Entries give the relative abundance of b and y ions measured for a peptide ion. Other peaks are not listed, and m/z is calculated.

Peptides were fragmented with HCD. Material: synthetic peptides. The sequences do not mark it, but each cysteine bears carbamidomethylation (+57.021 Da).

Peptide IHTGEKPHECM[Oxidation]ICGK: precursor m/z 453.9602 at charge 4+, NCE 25
(147.113;5) (y1)
(182.586;2) (y3^2)
(204.134;15) (y2)
(239.128;2) (y4^2)
(251.150;32) (b2)
(269.635;1) (b5^2)
(300.828;2) (b8^3)
(312.646;2) (y5^2)
(333.682;1) (b6^2)
(343.842;5) (b9^3)
(352.198;5) (b3)
(364.165;63) (y3)
(383.161;1) (y9^3)
(392.661;4) (y6^2)
(397.185;18) (b10^3)
(409.219;1) (b4)
(425.860;2) (y10^3)
(446.197;22) (b11^3)
(450.738;9) (b8^2)
(457.182;4) (y7^2)
(477.249;33) (y4)
(483.892;2) (b12^3)
(487.881;3) (y12^3)
(515.259;4) (b9^2)
(521.564;40) (y13^3)
(525.712;3) (y8^2)
(537.236;1) (b13^3)
(538.262;9) (b5)
(556.243;1) (b14^3)
(567.250;100) (y14^3)
(574.238;32) (y9^2)
(595.275;18) (b10^2)
(624.284;7) (y5)
(638.286;3) (y10^2)
(666.357;1) (b6)
(668.792;25) (b11^2)
(702.807;1) (y11^2)
(725.334;6) (b12^2)
(731.318;7) (y12^2)
(781.842;4) (y13^2)
(784.315;3) (y6)
(913.358;3) (y7)

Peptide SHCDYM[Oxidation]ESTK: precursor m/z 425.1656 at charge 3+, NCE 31
(147.113;34) (y1)
(225.098;70) (b2)
(248.160;20) (y2)
(306.139;3) (y5^2)
(335.193;40) (y3)
(385.129;12) (b3)
(464.235;51) (y4)
(500.156;100) (b4)
(611.271;34) (y5)
(663.219;53) (b5)
(810.255;3) (b6)

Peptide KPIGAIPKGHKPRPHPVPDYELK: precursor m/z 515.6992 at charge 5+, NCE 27
(147.113;4) (y1)
(226.155;3) (b2)
(260.197;13) (y2)
(339.239;1) (b3)
(382.695;54) (y6^2)
(389.239;1) (y3)
(467.298;12) (b5)
(480.755;6) (y8^2)
(500.309;2) (b10^2)
(538.995;74) (b15^3)
(564.356;2) (b11^2)
(571.346;5) (b16^3)
(580.382;6) (b6)
(590.653;1) (y15^3)
(604.369;33) (b17^3)
(633.351;3) (y16^3)
(665.702;15) (y17^3)
(667.330;5) (y5)
(675.062;5) (b19^3)
(724.388;3) (y12^2)
(729.416;3) (b20^3)
(746.083;13) (y20^3)
(764.383;100) (y6)
(772.431;3) (b21^3)
(783.778;2) (y21^3)
(807.989;2) (b15^2)

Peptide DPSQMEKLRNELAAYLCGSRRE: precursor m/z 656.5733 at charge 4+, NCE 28
(148.060;36) (y1)
(213.087;13) (b2)
(300.119;10) (b3)
(543.274;8) (b9^2)
(565.618;9) (y14^3)
(591.788;8) (y10^2)
(603.313;20) (y15^3)
(604.316;6) (y5)
(646.011;31) (y16^3)
(648.330;21) (y11^2)
(689.025;26) (y17^3)
(732.705;63) (y18^3)
(769.873;7) (y13^2)
(775.391;58) (y19^3)
(804.402;100) (y20^3)

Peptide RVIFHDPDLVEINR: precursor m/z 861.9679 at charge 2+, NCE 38
(175.119;23) (y1)
(256.177;4) (b2)
(289.162;4) (y2)
(369.261;3) (b3)
(402.246;17) (y3)
(490.751;29) (b8^2)
(516.329;3) (b4)
(531.289;3) (y4)
(547.293;16) (b9^2)
(596.827;3) (b10^2)
(653.388;10) (b5)
(661.349;6) (b11^2)
(743.441;41) (y6)
(768.415;92) (b6)
(955.521;100) (y8)
(980.495;17) (b8)
(1070.548;6) (y9)
(1093.579;2) (b9)
(1192.647;3) (b10)
(1207.607;5) (y10)
(1321.690;4) (b11)
(1354.675;4) (y11)
(1467.759;3) (y12)
(1566.828;4) (y13)

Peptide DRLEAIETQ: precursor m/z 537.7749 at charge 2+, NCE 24
(147.076;72) (y1)
(248.124;83) (y2)
(272.135;2) (b2)
(349.695;2) (b6^2)
(377.167;18) (y3)
(385.219;2) (b3)
(414.217;6) (b7^2)
(464.740;11) (b8^2)
(490.251;4) (y4)
(514.262;11) (b4)
(561.288;2) (y5)
(585.299;16) (b5)
(698.383;74) (b6)
(803.415;1) (y7)
(827.426;100) (b7)
(928.473;57) (b8)